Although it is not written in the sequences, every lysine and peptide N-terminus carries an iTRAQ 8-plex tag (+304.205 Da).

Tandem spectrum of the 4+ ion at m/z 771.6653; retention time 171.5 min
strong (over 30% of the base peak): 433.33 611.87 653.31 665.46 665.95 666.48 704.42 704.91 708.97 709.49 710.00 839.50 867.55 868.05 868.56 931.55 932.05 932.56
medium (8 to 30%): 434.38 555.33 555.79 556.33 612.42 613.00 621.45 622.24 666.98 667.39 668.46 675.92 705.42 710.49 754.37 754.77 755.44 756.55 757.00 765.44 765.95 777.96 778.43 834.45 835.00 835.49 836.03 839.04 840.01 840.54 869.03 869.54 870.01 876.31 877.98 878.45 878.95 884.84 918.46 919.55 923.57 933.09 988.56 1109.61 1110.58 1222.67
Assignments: 433.33: b1; 434.38: b1 isotope; 555.33: y5-NH3 or b7 2+; 665.46: y12 2+; 708.97: y13 2+; 765.44: y14 2+; 834.45: b12 2+; 839.04: y15 2+; 867.55: y16 2+; 877.98: b13 2+; 923.57: b5; 931.55: y17 2+; 1109.61: b7; 1110.58: b7 isotope; 1222.67: b8
Peptide matches:
1. QPDFMDALQGFLSPLNPAHQLGNLR (90%)
Theoretical neutral mass: 3082.5965 Da
Mass error: +11.5 ppm
Intensity explained: 31%
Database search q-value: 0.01
From protein: Phosphatidylinositol 4,5-bisphosphate 3-kinase catalytic subunit alpha isoform (Pik3ca, P42337)
Position in protein: 741-765
Species: Mus musculus
Precursor neutral mass: 3082.632 Da
Order taken from the database: P2-M5, D6-A7, P14-R25

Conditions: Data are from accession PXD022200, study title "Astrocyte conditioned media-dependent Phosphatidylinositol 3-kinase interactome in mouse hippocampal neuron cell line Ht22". Sample organism: Mus musculus. The study asks which proteins bind neuronal PI3K in response to astrocyte-secreted signals. Light formalin crosslinking, p85 PI3K immunoprecipitation, urea denaturation, TCEP/4-vinylpyridine, trypsin digest, iTRAQ 8plex, pooled; C18 pH 2 cleanup plus high-pH RP fractions; 260-min nano-LC C18, Orbitrap Fusion SPS-MS3 reporter quantification. The protein sample was treated with trypsin for digestion. The mass spectrometer used was Orbitrap Fusion, with CID as the fragmentation method. Fragments were measured at unit resolution, so match them within 0.5 m/z.